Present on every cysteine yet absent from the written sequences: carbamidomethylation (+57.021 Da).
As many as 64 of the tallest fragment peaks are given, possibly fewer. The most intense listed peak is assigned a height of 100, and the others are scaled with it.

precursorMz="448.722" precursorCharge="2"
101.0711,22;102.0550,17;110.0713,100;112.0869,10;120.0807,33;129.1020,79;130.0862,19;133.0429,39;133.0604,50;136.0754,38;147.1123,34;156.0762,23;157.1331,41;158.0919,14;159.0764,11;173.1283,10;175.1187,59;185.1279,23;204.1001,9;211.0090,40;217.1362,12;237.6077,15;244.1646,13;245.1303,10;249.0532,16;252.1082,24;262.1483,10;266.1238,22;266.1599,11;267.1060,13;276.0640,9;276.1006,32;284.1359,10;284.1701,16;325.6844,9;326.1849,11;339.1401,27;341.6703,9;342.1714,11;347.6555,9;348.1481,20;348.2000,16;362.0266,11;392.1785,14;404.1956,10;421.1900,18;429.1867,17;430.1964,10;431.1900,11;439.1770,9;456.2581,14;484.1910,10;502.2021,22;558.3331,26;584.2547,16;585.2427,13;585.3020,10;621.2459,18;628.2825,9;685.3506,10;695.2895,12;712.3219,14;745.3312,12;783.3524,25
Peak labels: 101.0711 [imm(Q)]; 110.0713 [imm(H)]; 136.0754 [imm(Y)]; 156.0762 [y1]; 157.1331 [a2]; 185.1279 [b2]; 266.1238 [y2-H2O]; 267.1060 [y2-NH3]; 284.1359 [y2]; 348.1481 [y5-NH3++]; 392.1785 [y6++]; 421.1900 [y3]; 429.1867 [QYH internal]; 584.2547 [y4]; 695.2895 [y5-NH3]; 712.3219 [y5]; 783.3524 [y6]
ID: IAQYHQH - almost certain, 99%
Modifications: none
Chemical formula: C40H57N13O11
Calculated mass: 895.4300 Da
Share of listed intensity explained: 33%
Observed mass: 895.429 Da
Peptide ends: one end was not made by the enzyme
Order taken from the database: none

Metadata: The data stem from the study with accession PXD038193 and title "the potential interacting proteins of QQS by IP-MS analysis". Source organism: Arabidopsis thaliana. Experimental condition: material: anthers; time: flower stage 12-15; genotype: QQS overexpression (35S:QQS-Flag); extract: anti-FLAG immunoprecipitation. The proteins underwent trypsin digestion. The instrument in this experiment was LTQ; ions were fragmented by HCD.